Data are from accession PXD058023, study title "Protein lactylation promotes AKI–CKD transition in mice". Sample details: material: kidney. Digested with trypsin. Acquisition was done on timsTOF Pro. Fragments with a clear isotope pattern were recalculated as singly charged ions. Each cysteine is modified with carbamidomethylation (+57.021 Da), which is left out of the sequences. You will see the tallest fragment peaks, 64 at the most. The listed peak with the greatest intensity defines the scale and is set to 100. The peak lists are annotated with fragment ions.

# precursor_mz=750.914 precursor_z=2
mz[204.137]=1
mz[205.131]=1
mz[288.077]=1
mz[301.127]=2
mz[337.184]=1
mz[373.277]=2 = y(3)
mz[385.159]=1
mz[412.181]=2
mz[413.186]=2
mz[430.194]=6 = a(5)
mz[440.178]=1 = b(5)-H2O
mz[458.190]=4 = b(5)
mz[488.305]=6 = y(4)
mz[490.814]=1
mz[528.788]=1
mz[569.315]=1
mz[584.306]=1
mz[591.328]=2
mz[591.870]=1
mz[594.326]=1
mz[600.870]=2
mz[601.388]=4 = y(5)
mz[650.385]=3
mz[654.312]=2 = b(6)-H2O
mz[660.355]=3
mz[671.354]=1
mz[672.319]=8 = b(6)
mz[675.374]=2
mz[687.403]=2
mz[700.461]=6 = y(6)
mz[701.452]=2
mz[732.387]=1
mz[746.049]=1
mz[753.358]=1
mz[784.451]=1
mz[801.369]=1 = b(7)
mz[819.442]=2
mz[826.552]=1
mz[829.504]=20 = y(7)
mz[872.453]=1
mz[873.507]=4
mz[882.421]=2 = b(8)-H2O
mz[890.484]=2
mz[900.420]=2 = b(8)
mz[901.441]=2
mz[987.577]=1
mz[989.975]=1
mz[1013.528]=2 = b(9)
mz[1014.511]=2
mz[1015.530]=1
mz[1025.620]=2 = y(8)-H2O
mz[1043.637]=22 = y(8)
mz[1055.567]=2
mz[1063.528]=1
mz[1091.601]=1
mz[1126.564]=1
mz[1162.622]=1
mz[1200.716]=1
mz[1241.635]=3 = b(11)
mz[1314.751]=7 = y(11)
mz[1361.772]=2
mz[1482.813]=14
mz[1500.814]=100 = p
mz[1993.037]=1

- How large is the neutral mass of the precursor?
  The calculation (m/z − 1.00728) × 2 returns 1499.813 Da.

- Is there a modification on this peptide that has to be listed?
  Yes, it has hydroxyisobutyrylation on K6.

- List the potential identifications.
  * GEDGVK(hib)EVLDILK 90%

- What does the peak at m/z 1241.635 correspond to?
  Assignment for m/z 1241.635: b(11), i.e. the first 11 residues (GEDGVKEVLDI), charge 1+.

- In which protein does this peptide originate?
  2-Hydroxyacid oxidase 2 (Hao2, Q9NYQ2), residues 313 to 325.

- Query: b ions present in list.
  b5, b6, b7, b8, b9 and b11.